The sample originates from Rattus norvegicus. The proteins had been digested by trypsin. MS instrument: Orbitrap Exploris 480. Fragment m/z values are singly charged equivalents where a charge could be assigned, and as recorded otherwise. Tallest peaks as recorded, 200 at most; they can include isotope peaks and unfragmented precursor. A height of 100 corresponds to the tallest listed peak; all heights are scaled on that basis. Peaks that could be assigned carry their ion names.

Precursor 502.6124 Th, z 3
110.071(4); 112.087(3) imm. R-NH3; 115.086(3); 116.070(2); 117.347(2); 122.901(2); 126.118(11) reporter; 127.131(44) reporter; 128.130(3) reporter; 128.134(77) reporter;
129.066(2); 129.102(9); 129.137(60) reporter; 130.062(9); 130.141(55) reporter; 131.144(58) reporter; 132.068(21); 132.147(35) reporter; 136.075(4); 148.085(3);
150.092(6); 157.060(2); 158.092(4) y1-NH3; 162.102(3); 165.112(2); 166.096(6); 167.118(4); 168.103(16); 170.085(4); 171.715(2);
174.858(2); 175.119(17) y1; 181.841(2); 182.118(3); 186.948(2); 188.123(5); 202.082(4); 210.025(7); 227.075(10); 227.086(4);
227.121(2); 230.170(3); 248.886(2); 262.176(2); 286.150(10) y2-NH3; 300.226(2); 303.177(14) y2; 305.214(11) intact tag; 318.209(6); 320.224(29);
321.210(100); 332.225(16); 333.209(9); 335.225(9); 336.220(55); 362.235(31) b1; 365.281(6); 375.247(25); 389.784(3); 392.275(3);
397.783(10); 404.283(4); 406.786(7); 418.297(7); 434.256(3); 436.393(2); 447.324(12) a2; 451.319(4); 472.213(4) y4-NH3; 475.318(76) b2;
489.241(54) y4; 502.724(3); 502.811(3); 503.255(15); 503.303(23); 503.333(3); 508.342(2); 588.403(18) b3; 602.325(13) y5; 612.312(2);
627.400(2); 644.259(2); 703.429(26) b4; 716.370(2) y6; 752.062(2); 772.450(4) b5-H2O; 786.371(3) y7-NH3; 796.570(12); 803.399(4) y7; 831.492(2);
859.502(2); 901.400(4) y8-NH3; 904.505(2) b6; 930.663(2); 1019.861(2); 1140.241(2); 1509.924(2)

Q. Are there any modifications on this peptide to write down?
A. Yes, it carries a TMTpro tag on the N-terminus.

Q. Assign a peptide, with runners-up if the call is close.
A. (+304.21)-GIIDSNIGEQR - very high, 99%

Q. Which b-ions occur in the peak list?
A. b1, b2, b3, b4 and b6.

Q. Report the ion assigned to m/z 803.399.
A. m/z 803.399 corresponds to y7, i.e. the last 7 residues (SNIGEQR), charge 1+.